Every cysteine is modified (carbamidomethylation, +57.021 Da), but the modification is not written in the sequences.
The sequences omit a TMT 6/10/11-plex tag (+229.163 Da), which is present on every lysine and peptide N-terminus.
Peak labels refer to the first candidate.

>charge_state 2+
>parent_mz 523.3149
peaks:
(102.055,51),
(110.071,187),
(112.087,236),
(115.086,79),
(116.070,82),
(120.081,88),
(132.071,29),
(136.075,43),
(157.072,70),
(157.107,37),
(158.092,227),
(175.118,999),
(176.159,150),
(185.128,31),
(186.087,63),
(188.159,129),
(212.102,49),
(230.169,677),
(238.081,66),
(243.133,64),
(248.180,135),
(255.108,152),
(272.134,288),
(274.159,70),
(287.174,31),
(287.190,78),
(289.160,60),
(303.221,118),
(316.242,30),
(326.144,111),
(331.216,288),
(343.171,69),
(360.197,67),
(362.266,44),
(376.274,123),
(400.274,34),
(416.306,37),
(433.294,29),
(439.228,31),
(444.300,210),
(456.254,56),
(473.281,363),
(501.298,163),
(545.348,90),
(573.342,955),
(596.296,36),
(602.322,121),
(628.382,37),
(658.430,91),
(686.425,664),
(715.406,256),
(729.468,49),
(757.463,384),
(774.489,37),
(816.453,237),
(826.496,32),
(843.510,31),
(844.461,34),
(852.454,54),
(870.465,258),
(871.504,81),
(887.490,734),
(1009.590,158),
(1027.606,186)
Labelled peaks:
- y1 +R, 175.12
- y2 +N, 289.16
- y3 +A, 360.20
- y4 +L, 473.28
- y5 +E, 602.32
- y6 +I, 715.41
- b1 +T, 331.22
- b2 +I, 444.30
- b3 +E, 573.34
- b4 +L, 686.43
- b5 +A, 757.46
- b6 +N, 871.50
- y1-18, 157.11
- y1-17, 158.09
- y2-17, 272.13
- y3-17, 343.17
- y4-17, 456.25
- a1, 303.22
- a2, 416.31
- a3, 545.35
- a4, 658.43
- a5, 729.47
- a6, 843.51
- internal LA, 185.13
- internal AN, 186.09
- internal IE, 243.13
- Imm-E, 102.06
- Imm-R-17, 112.09
- tag ion, 230.17
Possible peptides:
  TIELANR, probability 99%
Formula: C42[13C]4H81N12[15N]O14
Theoretical neutral mass: 1044.6130 Da
Matched intensity: 64%
Bond coverage: 6 of 6
Species: Nematostella vectensis
Neutral mass: 1044.615 Da
Order not fixed by the main ion series: none

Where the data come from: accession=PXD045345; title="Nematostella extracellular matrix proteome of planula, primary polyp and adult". The sample is from Nematostella vectensis. The sample: material: decellularized mesoglea (extracellular matrix). Digestion enzyme: trypsin. The instrument used was Q Exactive.